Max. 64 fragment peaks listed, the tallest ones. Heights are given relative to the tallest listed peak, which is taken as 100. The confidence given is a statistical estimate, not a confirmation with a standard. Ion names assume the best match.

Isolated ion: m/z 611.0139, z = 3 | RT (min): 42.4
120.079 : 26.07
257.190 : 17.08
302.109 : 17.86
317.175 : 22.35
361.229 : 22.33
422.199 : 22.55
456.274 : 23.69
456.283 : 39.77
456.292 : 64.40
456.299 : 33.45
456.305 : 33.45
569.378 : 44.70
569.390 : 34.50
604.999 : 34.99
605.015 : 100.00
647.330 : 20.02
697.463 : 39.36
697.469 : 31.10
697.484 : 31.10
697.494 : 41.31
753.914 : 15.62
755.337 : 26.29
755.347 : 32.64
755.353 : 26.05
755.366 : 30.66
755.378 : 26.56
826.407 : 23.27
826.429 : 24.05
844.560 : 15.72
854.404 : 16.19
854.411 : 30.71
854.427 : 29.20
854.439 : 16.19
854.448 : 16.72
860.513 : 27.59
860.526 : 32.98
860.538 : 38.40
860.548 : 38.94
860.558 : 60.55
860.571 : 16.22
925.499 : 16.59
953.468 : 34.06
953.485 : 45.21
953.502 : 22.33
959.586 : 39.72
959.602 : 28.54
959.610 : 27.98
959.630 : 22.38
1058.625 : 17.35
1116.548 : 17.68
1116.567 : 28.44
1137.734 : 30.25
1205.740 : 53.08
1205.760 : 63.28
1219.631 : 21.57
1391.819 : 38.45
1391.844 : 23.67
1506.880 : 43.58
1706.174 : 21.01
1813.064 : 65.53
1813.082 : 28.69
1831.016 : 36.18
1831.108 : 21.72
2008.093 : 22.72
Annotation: 120.08 -> F immonium, 422.20 -> b(4)-H2O+, 456.29 -> y(4)+, 569.38 -> y(5)+, 605.02 -> parent-H2O+++, 697.47 -> y(6)+, 755.35 -> b(6)-H2O+, 854.43 -> b(7)-H2O+, 860.54 -> y(7)+, 953.49 -> b(8)-H2O+, 959.60 -> y(8)+, 1116.55 -> b(9)-H2O+, 1205.74 -> y(10)+, 1391.82 -> y(11)+, 1831.02 -> parent+
Assignment: QPVDWFVVYKLPALR (confidence 99%)
Modifications: none
Mass error: +0.4 ppm
Matched intensity: 30%
Bonds covered: 7 of 14
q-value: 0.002
From protein: Deoxyribonuclease-2-alpha (DNASE2, O00115)
Protein positions: 25-39
Precursor neutral mass: 1830.020 Da
Residues the ladder does not order: Q1-D4, F6-V7, P12-R15

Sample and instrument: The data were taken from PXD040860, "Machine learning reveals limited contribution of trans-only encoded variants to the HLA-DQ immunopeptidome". Taxonomy: Homo sapiens. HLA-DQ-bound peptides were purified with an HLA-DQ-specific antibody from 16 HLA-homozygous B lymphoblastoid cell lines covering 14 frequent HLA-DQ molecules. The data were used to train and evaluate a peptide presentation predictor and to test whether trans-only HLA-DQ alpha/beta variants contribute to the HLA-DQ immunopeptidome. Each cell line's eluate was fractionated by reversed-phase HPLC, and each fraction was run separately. Sample details: run type: fraction series; strain: IHW09043; material: HLA-homozygous B lymphoblastoid cells; medium: RPMI with 15% fetal bovine serum and sodium pyruvate; extract: HLA-DQ-bound peptides (SPVL3 antibody affinity eluate); fraction: RP-HPLC fraction 26. The analysis was done without digesting the sample with a protease. The instrument in this experiment was TripleTOF 5600.